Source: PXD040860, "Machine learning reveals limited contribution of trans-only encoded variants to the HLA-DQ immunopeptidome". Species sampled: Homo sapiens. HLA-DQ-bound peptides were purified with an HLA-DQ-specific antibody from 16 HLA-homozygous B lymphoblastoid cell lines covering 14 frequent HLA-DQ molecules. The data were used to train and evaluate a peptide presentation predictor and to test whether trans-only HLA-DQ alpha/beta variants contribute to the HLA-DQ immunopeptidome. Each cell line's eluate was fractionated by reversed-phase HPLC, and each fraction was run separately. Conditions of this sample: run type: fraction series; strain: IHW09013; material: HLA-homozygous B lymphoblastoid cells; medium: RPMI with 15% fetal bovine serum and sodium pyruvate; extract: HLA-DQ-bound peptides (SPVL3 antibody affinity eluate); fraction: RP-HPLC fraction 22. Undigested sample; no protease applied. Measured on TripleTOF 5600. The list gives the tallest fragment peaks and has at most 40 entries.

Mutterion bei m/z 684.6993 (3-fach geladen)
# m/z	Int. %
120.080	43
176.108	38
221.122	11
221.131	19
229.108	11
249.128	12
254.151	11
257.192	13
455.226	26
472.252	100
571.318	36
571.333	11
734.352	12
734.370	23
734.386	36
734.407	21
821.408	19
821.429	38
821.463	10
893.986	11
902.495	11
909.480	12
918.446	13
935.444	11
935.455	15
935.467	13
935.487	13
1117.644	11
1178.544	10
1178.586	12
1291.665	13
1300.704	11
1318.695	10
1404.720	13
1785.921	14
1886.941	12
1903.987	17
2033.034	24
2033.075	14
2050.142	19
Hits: {"FTGTIKLLNENSYVPREA": "firm, 99%"}
Calculated monoisotopic mass: 2051.0688 Da
Matched intensity: 56%
Bond coverage: 9 of 17
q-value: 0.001
Stretches of unproven order: F1-T2, G3-K6, N9-E10, P15-A18
Ion assignments: 472.252 y4; 571.318 y5; 734.386 y6; 821.408 y7; 935.455 y8; 1178.544 y10; 1291.665 y11; 1404.720 y12; 902.495 y16(2+); 249.128 b2; 1117.644 b10; 1318.695 b12; 455.226 y4-NH3; 918.446 y8-NH3; 1785.921 y16-H2O; 893.986 y16-NH3(2+); 1886.941 y17-H2O; 1300.704 b12-H2O; 221.131 a2; 120.080 immonium F